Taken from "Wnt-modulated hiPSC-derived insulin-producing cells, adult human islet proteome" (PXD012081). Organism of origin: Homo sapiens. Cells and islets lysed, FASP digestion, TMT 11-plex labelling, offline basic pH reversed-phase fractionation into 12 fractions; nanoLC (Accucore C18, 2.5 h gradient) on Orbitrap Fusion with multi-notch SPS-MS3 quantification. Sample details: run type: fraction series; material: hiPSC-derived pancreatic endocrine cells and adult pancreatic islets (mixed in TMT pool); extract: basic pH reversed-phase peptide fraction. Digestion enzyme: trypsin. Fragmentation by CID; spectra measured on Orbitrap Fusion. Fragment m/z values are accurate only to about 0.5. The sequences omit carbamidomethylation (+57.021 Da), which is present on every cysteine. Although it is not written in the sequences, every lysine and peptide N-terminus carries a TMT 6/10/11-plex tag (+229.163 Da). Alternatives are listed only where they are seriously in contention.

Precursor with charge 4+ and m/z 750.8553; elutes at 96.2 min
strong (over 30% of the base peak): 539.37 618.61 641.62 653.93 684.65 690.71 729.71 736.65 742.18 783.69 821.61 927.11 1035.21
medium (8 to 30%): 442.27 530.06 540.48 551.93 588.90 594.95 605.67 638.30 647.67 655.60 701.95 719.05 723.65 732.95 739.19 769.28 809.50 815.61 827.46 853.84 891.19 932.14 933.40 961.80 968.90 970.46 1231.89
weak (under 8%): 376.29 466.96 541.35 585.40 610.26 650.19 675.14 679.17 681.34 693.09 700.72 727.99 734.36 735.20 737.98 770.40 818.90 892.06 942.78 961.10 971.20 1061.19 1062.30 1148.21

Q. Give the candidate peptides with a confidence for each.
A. AHGGPNFMMHSGISQASEYDDPPGLR (confidence 99%)

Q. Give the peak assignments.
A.
- y4, 442.27
- y5 +P, 539.37
- y7 +DD, 769.28
- y8 +Y, 932.14
- y9 +E, 1061.19
- y10 +S, 1148.21
- b10(2+), 655.60
- b13(2+) +SGI, 783.69
- b14(2+) +S, 827.46
- b15(2+) +Q, 891.19
- b16(2+) +A, 927.11
- b17(2+) +S, 970.46
- b18(2+) +E, 1035.21
- b21(2+) +YDD, 1231.89
- b21(3+), 821.61
- b22(3+) +P, 853.84
- a6, 735.20
- b14(3+) or b4, 551.93
- y18(3+) or y6, 653.93
- b17-NH3(2+) or b17-H2O(2+), 961.80
- y5 isotope, 540.48
- y7 isotope, 770.40

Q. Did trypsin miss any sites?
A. Count: 0.